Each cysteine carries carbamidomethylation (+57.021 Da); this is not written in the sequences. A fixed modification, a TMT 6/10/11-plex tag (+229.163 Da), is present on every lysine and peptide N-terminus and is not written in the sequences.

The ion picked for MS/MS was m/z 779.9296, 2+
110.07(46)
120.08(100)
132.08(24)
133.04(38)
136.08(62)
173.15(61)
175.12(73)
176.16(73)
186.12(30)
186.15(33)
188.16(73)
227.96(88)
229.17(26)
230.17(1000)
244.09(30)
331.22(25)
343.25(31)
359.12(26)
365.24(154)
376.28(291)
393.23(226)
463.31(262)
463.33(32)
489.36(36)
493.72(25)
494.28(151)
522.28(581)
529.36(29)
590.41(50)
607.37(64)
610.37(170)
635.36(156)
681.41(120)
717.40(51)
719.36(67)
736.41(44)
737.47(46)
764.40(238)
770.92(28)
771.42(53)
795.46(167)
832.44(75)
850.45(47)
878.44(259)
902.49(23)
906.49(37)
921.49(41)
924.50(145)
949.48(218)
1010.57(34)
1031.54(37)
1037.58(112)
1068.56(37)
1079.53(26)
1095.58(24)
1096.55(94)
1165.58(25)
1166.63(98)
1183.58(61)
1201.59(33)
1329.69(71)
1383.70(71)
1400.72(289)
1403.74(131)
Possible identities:
  YEIENAFSK	0.99
Molecular formula: C66[13C]8H113N13[15N]2O21
Theoretical neutral mass: 1557.8445 Da
Bonds covered: 8 of 8
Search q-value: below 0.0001
Observed mass: 1557.845 Da
Interpreted peaks: y1 at 376.28; y2 at 463.31; y3 at 610.37; y4 at 681.41; y5 at 795.46; y6 at 924.50; y7 at 1037.58; y8 at 1166.63; b1 at 393.23; b2 at 522.28; b3 at 635.36; b4 at 764.40; b5 at 878.44; b6 at 949.48; b7 at 1096.55; b8 at 1183.58; y6-H2O at 906.49; b7-NH3 at 1079.53; b8-H2O at 1165.58; a1 at 365.24; a2 at 494.28; a3 at 607.37; a4 at 736.41; a5 at 850.45; a6 at 921.49; a7 at 1068.56; prec-H2O 2+ at 770.92; prec-NH3 2+ at 771.42; internal EN at 244.09; immonium F at 120.08; immonium Y at 136.08; cleaved tag at 230.17

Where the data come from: organism=Drosophila melanogaster. Experimental condition: material: embryos; time: 18-24 h after egg laying; extract: anti-HA immunoprecipitation; mixed conditions: BRWD3-HA IP and Oregon-R control IP, 3 replicates each. enzyme=trypsin. The mass spectrometer used was Orbitrap Fusion, with HCD as the fragmentation method.